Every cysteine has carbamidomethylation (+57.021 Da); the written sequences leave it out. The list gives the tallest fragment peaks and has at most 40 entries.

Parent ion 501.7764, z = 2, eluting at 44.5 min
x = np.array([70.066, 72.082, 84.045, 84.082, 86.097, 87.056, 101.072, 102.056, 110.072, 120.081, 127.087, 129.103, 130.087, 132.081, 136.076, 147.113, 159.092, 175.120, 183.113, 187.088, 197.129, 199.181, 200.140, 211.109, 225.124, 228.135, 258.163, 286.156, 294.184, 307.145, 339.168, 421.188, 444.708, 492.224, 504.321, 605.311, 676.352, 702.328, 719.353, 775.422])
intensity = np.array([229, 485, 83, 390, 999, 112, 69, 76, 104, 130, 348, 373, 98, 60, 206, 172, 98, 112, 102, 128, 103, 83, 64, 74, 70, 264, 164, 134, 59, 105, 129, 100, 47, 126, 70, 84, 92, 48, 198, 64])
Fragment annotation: y1 (147.113), y6 (676.352), y7 (775.422), b2 (228.135), y1-H2O (129.103), y1-NH3 (130.087), b2-NH3 (211.109), a2 (200.140), V immonium (72.082), E-H2O immonium (84.045), K-NH3 immonium (84.082), L/I immonium (86.097), N immonium (87.056), E immonium (102.056)
Putative peptide: LNVTEDALK - 65%

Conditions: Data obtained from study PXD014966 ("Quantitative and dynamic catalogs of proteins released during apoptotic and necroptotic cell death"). The sample originates from Homo sapiens. Experimental condition: time: 7 h; method: label-free. Proteins were cut into peptides with trypsin. MS2 fragmentation method: HCD.